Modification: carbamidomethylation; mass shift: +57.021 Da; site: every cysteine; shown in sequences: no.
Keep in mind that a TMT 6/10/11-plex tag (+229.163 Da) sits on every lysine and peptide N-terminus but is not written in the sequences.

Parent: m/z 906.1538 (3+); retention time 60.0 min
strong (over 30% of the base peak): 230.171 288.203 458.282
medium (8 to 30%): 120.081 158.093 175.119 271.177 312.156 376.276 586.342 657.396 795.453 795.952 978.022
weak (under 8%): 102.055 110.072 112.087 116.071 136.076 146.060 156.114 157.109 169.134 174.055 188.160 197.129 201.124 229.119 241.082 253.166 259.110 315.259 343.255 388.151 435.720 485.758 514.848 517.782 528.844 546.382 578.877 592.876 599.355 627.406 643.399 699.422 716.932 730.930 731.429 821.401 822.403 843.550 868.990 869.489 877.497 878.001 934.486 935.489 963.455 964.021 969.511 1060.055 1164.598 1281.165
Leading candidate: LDQLKQEFEFW[+31.9898]YPVDLR 0.90
Mods: dioxidation on W11
Elemental formula: C122[13C]8H192N26[15N]2O35
Calculated mass: 2715.4314 Da
Error: +3.0 ppm
Share of listed intensity explained: 77%
Protein match: Leucine--tRNA ligase, cytoplasmic (Lars1, Q8BMJ2)
Organism: Mus musculus
Precursor neutral mass: 2715.440 Da
Identified fragments: 288.20 = y2 | 230.17 = whole tag | 458.28 = b2 | 175.12 = y1 | 271.18 = y2-NH3 | 657.40 = b7(2+) | 120.08 = immonium F | 795.95 = b9(2+) iso1 | 978.02 = b11(2+) | 312.16 = internal PVD | 795.45 = b9(2+) | 158.09 = y1-NH3 | 586.34 = b3 | 343.26 = b1 | 599.36 = y5 | 592.88 = b6(2+) | 528.84 = b5(2+) | 869.49 = b10(2+) iso1 | 963.46 = y7-NH3 | 136.08 = immonium Y | 169.13 = internal PV-CO | 315.26 = a1 | 731.43 = b8(2+) iso1 | 868.99 = b10(2+) | 112.09 = immonium R-NH3 | 201.12 = internal DL-CO | 197.13 = internal PV | 229.12 = internal DL | 969.51 = b11-NH3(2+) | 699.42 = b4 | 730.93 = b8(2+) | 102.06 = immonium E | 157.11 = y1-H2O

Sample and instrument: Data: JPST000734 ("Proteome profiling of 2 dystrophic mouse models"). Taxonomy: Mus musculus. The sample: strain: C57BL/6 background; material: tibialis anterior muscle; health: mixed: healthy and Duchenne muscular dystrophy models; time: 16 weeks of age; multiplexed genotypes: wild type, mdx, mdx52 (3 mice each); fraction: IEF fraction 34. The proteins underwent trypsin digestion. The peptide ions were fragmented by HCD; the mass spectrometer was Q Exactive.